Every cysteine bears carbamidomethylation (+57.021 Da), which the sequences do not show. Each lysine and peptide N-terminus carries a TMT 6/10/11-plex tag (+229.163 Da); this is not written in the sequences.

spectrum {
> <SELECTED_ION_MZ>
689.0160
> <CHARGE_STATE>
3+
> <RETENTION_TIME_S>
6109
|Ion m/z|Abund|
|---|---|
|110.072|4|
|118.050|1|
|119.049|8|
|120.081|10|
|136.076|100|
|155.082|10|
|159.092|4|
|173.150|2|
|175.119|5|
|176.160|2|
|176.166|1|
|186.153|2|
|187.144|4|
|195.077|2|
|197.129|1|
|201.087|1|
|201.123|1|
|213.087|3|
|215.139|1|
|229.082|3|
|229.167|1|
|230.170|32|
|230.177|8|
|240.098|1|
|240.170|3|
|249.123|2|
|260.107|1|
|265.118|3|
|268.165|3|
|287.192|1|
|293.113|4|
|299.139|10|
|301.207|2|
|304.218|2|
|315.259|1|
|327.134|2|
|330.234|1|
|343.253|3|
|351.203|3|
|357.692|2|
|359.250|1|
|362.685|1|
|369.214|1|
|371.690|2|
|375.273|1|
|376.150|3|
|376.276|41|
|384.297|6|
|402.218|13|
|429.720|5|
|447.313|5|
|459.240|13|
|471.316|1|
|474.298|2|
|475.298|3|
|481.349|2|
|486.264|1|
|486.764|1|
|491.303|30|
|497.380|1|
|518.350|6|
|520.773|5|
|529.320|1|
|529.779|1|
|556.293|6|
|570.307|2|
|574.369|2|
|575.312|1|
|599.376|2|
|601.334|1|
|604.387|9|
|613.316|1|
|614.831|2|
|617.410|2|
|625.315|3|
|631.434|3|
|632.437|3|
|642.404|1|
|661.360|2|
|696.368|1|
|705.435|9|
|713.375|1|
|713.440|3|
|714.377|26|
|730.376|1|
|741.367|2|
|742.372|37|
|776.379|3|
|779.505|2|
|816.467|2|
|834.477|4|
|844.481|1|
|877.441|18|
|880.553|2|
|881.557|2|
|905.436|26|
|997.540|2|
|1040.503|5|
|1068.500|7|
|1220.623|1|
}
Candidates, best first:
  GDGPWYYYETIDK | 99%
Elemental formula: C92[13C]8H139N17[15N]2O28
Intensity explained: 71%
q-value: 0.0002
Observed mass: 2064.026 Da
Order not shown by the fragments: none
Assignments:
  136.076 Y immonium
  155.082 GP internal
  159.092 W immonium
  187.144 TI-CO internal
  197.129 TI-H2O internal
  215.139 TI internal
  230.170 whole tag
  265.118 YE-CO internal
  287.192 b1
  293.113 YE internal
  299.139 YY-CO internal
  327.134 YY internal
  359.250 y1-NH3
  376.276 y1
  402.218 b2
  459.240 b3
  491.303 y2
  556.293 b4
  604.387 y3
  705.435 y4
  714.377 a5
  742.372 b5
  816.467 y5-H2O
  834.477 y5
  877.441 a6
  905.436 b6
  997.540 y6
  1040.503 a7
  1068.500 b7

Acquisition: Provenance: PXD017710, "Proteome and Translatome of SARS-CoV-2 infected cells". The sample was taken from Homo sapiens. Conditions of this sample: run type: fraction series; material: cells; fraction: 4. Proteolysis was carried out with trypsin. The instrument in this experiment was Q Exactive HF; ions were fragmented by HCD.